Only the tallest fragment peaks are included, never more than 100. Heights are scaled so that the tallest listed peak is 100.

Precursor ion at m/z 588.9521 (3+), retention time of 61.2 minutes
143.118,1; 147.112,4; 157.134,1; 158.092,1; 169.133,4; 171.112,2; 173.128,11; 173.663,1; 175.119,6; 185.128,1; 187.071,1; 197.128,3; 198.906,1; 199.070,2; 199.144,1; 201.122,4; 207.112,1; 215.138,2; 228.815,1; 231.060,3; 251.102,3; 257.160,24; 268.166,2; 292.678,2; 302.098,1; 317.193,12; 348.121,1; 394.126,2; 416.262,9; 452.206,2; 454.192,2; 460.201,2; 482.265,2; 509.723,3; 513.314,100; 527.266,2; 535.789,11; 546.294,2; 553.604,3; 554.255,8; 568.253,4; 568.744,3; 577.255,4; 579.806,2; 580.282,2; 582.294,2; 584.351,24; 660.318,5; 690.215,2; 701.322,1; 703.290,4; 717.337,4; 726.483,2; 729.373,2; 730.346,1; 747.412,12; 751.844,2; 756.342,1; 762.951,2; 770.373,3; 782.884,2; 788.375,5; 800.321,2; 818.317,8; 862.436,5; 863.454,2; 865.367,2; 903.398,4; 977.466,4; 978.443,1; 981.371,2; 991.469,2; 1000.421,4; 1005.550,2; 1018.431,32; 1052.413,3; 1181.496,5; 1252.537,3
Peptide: SLKTDDGADDYAPVAAR (prob. 99%)
PTMs: none
Chemical formula: C74H117N21O29
Precursor mass error: +1.1 ppm
Intensity explained: 74%
Bonds covered: 11 of 16
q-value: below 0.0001
From protein: Tetratricopeptide repeat protein (CLOSTASPAR_01073, C0CVS0)
Position in protein: 528-544
Organism: [Clostridium] asparagiforme
Precursor neutral mass: 1763.834 Da
Residues the ladder does not order: S1-L2, K3-D6
Assignments: 143.118 (VA-CO internal); 158.092 (y1-NH3); 169.133 (PV-CO internal); 171.112 (VA internal); 173.128 (a2); 175.119 (y1); 187.071 (AD internal); 197.128 (PV internal); 201.122 (b2); 231.060 (DD internal); 257.160 (y5²⁺); 268.166 (APV internal); 292.678 (y6²⁺); 302.098 (ADD internal); 317.193 (y3); 394.126 (DDY internal); 416.262 (y4); 452.206 (b9²⁺); 460.201 (KTDD internal); 509.723 (b10²⁺); 513.314 (y5); 584.351 (y6); 660.318 (b6); 717.337 (b7); 747.412 (y7); 751.844 (b15-NH3²⁺); 770.373 (b8-H2O); 788.375 (b8); 862.436 (y8); 903.398 (b9); 977.466 (y9); 1000.421 (b10-H2O); 1018.431 (b10); 1181.496 (b11); 1252.537 (b12)

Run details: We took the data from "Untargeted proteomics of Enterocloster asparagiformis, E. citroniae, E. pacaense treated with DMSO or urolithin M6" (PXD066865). The sample: material: cell lysate; treatment: vehicle (DMSO); time: 4 h. The protein sample was treated with trypsin for digestion. Measurements were performed with Orbitrap Fusion as the instrument.